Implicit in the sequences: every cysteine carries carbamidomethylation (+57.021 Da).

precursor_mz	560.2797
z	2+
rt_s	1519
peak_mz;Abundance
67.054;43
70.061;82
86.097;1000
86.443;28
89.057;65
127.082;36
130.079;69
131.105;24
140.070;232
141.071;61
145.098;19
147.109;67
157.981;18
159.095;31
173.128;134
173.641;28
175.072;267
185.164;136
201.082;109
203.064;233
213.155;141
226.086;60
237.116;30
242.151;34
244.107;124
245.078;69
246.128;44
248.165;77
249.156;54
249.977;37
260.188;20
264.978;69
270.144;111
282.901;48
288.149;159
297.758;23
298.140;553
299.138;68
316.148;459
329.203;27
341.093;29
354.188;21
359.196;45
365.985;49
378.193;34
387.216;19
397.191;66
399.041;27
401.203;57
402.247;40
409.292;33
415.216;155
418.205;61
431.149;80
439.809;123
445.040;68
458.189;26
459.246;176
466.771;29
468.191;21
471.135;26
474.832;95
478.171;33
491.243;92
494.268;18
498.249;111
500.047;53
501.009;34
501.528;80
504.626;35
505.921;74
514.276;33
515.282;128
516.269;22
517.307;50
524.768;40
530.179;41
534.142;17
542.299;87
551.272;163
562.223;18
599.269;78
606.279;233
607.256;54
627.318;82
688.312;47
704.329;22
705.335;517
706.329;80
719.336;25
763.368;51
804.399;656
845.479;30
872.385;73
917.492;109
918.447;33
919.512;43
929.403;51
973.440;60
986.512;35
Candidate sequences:
* DSIVVDNETK (0.99)
PTMs: none
Monoisotopic mass: 1118.5455 Da
Error: -0.6 ppm
Matched intensity: 54%
Bond coverage: 7 of 9
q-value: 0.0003
Protein's organism: Haloferax mediterranei
Order not shown by the fragments: D1-S2, N7-E8
Matched peaks:
* 86.097 = imm L/I
* 147.109 = y1
* 175.072 = a2
* 203.064 = b2
* 248.165 = y2
* 288.149 = a3
* 298.140 = b3-H2O
* 316.148 = b3
* 359.196 = y3-H2O
* 415.216 = b4
* 459.246 = y8^2
* 491.243 = y4
* 514.276 = b5
* 551.272 = parent-H2O^2
* 606.279 = y5
* 688.312 = y6-NH3
* 705.335 = y6
* 804.399 = y7
* 872.385 = b8
* 917.492 = y8
* 973.440 = b9
* 986.512 = y9-H2O

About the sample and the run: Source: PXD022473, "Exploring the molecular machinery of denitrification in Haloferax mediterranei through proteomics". Sample organism: Haloferax mediterranei ATCC 33500. Experimental condition: strain: R-4 (ATCC 33500); material: membrane fraction (detergent micelles); genotype: wild type; treatment: anaerobic with 50 mM nitrate (denitrifying); time: 6 days anaerobic incubation; medium: 20% salt water with 0.5% yeast extract; extract: Triton X-100 solubilised membrane proteins; method: reversed-phase peptide LC, positive ESI QTOF, Auto MS/MS. Enzyme used for proteolysis: trypsin. Precursor fragmentation: CID.